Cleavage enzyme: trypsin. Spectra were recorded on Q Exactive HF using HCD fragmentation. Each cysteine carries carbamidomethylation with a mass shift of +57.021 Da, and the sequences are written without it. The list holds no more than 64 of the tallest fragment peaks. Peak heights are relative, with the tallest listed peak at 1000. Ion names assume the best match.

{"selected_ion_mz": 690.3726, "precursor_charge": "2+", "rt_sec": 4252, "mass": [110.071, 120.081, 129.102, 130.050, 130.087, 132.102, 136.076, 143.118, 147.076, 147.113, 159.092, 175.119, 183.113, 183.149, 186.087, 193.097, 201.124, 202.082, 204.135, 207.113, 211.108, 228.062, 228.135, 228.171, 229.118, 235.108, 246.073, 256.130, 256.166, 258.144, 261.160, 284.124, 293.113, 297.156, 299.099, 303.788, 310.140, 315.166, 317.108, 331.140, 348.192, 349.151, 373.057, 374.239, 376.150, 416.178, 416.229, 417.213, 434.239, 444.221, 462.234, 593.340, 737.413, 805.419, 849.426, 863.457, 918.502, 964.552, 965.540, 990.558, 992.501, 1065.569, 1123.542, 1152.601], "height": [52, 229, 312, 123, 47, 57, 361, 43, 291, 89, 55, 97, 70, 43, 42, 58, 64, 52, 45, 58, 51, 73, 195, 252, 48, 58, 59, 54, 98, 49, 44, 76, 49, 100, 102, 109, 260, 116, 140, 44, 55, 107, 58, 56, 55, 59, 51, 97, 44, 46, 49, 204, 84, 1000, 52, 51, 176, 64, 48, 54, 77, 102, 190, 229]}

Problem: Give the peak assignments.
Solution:
m/z 175.119: y1
m/z 593.340: y5
m/z 805.419: y7
m/z 918.502: y8
m/z 1065.569: y9
m/z 1152.601: y10
m/z 228.135: b2
m/z 315.166: b3
m/z 462.234: b4
m/z 211.108: b2-17
m/z 297.156: b3-18
m/z 444.221: b4-18
m/z 434.239: a4
m/z 284.124: internal PDA
m/z 331.140: internal NSF-18
m/z 348.192: internal SFL
m/z 349.151: internal NSF
m/z 120.081: imm F

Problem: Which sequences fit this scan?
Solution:
- LNSFLPDAFLSR: 99%

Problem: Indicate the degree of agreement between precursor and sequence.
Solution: Calculation gives m/z 690.3695, hence an error of +4.5 ppm.